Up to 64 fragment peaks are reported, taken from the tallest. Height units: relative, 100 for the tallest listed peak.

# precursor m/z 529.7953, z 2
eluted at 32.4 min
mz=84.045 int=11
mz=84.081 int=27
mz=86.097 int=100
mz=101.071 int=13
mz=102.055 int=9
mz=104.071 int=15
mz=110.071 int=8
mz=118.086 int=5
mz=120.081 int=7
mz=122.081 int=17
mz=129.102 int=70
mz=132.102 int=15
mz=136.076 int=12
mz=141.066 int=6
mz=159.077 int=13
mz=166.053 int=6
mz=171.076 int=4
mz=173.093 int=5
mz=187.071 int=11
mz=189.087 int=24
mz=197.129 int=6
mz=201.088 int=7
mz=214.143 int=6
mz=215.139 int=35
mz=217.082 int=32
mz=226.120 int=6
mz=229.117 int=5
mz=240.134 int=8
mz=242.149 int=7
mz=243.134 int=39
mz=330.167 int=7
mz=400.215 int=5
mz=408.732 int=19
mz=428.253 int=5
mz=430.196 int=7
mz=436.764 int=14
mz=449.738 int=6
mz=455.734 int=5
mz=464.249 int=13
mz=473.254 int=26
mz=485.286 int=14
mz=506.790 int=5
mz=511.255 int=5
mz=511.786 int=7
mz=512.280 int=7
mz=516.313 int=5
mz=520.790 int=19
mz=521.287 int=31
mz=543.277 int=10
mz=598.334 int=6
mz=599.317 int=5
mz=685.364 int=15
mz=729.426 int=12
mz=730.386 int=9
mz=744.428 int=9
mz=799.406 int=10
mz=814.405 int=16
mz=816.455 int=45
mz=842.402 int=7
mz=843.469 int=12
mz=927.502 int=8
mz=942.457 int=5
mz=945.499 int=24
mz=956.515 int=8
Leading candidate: GEKDLKQQL
Certainty: firm, 99%
Mods: none; Chemical formula: C45H79N13O16; Calculated mass: 1057.5768 Da; Precursor mass error: -0.7 ppm; Bond coverage: 6 of 8; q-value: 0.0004; From protein: E3 ubiquitin-protein ligase RNF8 (RNF8, O76064); Taxon: Homo sapiens; Neutral mass: 1057.576 Da
Marked peaks:
mz=84.045 int=11 [immonium E-H2O]
mz=84.081 int=27 [immonium K-NH3]
mz=86.097 int=100 [immonium L/I]
mz=101.071 int=13 [immonium Q]
mz=102.055 int=9 [immonium E]
mz=104.071 int=15 [unassigned]
mz=110.071 int=8 [unassigned]
mz=118.086 int=5 [unassigned]
mz=120.081 int=7 [unassigned]
mz=122.081 int=17 [unassigned]
mz=129.102 int=70 [unassigned]
mz=132.102 int=15 [y1]
mz=136.076 int=12 [unassigned]
mz=141.066 int=6 [unassigned]
mz=159.077 int=13 [a2]
mz=166.053 int=6 [unassigned]
mz=171.076 int=4 [unassigned]
mz=173.093 int=5 [unassigned]
mz=187.071 int=11 [b2]
mz=189.087 int=24 [unassigned]
mz=197.129 int=6 [unassigned]
mz=201.088 int=7 [unassigned]
mz=214.143 int=6 [unassigned]
mz=215.139 int=35 [unassigned]
mz=217.082 int=32 [unassigned]
mz=226.120 int=6 [unassigned]
mz=229.117 int=5 [unassigned]
mz=240.134 int=8 [unassigned]
mz=242.149 int=7 [y2-H2O]
mz=243.134 int=39 [y2-NH3]
mz=330.167 int=7 [unassigned]
mz=400.215 int=5 [b7++]
mz=408.732 int=19 [unassigned]
mz=428.253 int=5 [y7-NH3++]
mz=430.196 int=7 [b4]
mz=436.764 int=14 [y7++]
mz=449.738 int=6 [unassigned]
mz=455.734 int=5 [b8-NH3++]
mz=464.249 int=13 [b8++]
mz=473.254 int=26 [unassigned]
mz=485.286 int=14 [unassigned]
mz=506.790 int=5 [unassigned]
mz=511.255 int=5 [unassigned]
mz=511.786 int=7 [unassigned]
mz=512.280 int=7 [unassigned]
mz=516.313 int=5 [y4]
mz=520.790 int=19 [prec-H2O++]
mz=521.287 int=31 [prec-NH3++]
mz=543.277 int=10 [b5]
mz=598.334 int=6 [unassigned]
mz=599.317 int=5 [unassigned]
mz=685.364 int=15 [unassigned]
mz=729.426 int=12 [unassigned]
mz=730.386 int=9 [unassigned]
mz=744.428 int=9 [y6]
mz=799.406 int=10 [unassigned]
mz=814.405 int=16 [unassigned]
mz=816.455 int=45 [unassigned]
mz=842.402 int=7 [unassigned]
mz=843.469 int=12 [unassigned]
mz=927.502 int=8 [b8]
mz=942.457 int=5 [unassigned]
mz=945.499 int=24 [unassigned]
mz=956.515 int=8 [unassigned]
Probable co-eluting peptide: SEIERQAQV/2 at m/z 530.27, with y1 (118.086), b2 (217.082), b3 (330.167), y6 (730.386), b7 (814.405), y7 (843.469)

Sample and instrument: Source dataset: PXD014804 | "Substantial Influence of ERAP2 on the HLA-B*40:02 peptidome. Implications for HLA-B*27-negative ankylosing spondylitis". Biological source: Homo sapiens. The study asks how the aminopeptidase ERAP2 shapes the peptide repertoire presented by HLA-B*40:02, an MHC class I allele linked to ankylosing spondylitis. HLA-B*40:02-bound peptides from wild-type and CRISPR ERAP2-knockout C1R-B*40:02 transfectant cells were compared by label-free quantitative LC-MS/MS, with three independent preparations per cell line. Sample details: strain: HMy2.C1R transfected with HLA-B*40:02; material: B lymphoblastoid cells; extract: HLA class I-bound peptides (W6/32 immunoaffinity, acid elution). Measurement was carried out with no protease digestion. Mass spectrometer Q Exactive, fragmentation HCD.